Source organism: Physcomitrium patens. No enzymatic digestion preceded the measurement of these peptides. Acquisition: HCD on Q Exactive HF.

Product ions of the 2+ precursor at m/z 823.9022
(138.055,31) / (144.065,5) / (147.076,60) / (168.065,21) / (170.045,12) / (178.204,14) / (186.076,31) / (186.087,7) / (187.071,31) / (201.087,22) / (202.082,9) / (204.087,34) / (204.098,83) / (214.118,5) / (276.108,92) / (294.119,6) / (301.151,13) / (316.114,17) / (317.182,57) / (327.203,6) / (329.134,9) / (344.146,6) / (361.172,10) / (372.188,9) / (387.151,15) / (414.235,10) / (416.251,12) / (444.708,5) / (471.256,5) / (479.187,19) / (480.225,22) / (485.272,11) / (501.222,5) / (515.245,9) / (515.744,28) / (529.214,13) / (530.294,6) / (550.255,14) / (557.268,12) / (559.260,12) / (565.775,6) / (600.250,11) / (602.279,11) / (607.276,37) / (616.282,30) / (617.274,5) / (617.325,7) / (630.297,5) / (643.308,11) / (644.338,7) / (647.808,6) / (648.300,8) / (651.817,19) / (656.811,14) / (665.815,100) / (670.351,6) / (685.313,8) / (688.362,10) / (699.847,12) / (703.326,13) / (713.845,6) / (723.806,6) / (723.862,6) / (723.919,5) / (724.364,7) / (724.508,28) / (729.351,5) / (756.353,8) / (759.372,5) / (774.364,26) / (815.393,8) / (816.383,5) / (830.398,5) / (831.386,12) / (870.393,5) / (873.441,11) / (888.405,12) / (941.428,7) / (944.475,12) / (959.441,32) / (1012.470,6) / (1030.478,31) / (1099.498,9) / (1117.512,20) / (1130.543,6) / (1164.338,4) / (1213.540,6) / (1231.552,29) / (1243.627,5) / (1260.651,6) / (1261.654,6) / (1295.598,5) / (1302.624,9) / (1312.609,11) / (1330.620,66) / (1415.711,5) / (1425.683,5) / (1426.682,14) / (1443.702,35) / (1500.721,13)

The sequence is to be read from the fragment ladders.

The uncharged mass of the precursor at m/z 823.9022 (2+) is 1645.790 Da.

With water plus a proton (19.018) as the starting point, the y ladder from the C-terminus reads:
y1 147.076: +128.058 = Q
y2 204.098: +57.022 = G
y3 317.182: +113.084 = L/I
y4 416.251: +99.069 = V
y5 530.294: +114.043 = N
y6 617.325: +87.031 = S
y7 688.362: +71.037 = A
y? 873.441: +185.079 = a mass that would fit A + N, or G + Q
y? 944.475: +71.034 = A
y? 1260.651: +316.176 = residues not identified by this step
From the final y ion to the whole peptide (MH+): 386.15 = residues not identified by this step

b series read N-terminus first; origin at a proton (1.007):
b2 201.087: +200.080 = a mass that would fit A + E, or C + P
b3 316.114: +115.027 = D
b4 387.151: +71.037 = A
b5 515.245: +128.094 = K
b6 602.279: +87.034 = S
b7 703.326: +101.047 = T
b8 774.364: +71.038 = A
b9 831.386: +57.022 = G
b10 888.405: +57.019 = G
b11 959.441: +71.036 = A
b12 1030.478: +71.037 = A
b13 1117.512: +87.034 = S
b14 1231.552: +114.040 = N
b15 1330.620: +99.068 = V
b16 1443.702: +113.082 = L/I
b17 1500.721: +57.019 = G
Spacing between the final b ion and MH+ minus water: 128.07 = Q

Combined: (200.080 Da)DAKSTAGGAASNVLGQ. These steps give only the mass of each gap. I and L are not distinguished.

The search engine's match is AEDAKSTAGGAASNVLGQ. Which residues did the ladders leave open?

Gap 200.080 -> AE (200.080)
Its calculated mass is 1645.791 Da, and the precursor gives 1645.790.

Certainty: confident
Fragment matches: y1 (147.08); y2-H2O (186.09); y2-NH3 (187.07); b2 (201.09); internal SN (202.08); y2 (204.10); internal NV (214.12); internal SNV (301.15); b3 (316.11); y3 (317.18); internal NVL (327.20); internal ASNV (372.19); b4 (387.15); internal SNVL (414.24); y4 (416.25); b10 2+ (444.71); b11 2+ (480.23); b5 (515.25); b12 2+ (515.74); y5 (530.29); b13-H2O 2+ (550.26); b13 2+ (559.26); b6 (602.28); b14-H2O 2+ (607.28); b14 2+ (616.28); y6 (617.33); b15-H2O 2+ (656.81); b15 2+ (665.82); y7-H2O (670.35); b7-H2O (685.31); y7 (688.36); b7 (703.33); b16-NH3 2+ (713.85); y16 2+ (723.86); y16 2+ M+1 (724.36); b8-H2O (756.35); b8 (774.36); precursor-NH3 2+ (815.39); b9 (831.39); b10-H2O (870.39); y10 (873.44); b10 (888.41); b11-H2O (941.43); y11 (944.48); b11 (959.44); b12-H2O (1012.47); b12 (1030.48); b13-H2O (1099.50); b13 (1117.51); b14-H2O (1213.54); b14 (1231.55); y14-NH3 (1243.63); y14 (1260.65); y14 M+1 (1261.65); a15 (1302.62); b15-H2O (1312.61); b15 (1330.62); a16 (1415.71); b16-NH3 (1426.68); b16 (1443.70); b17 (1500.72)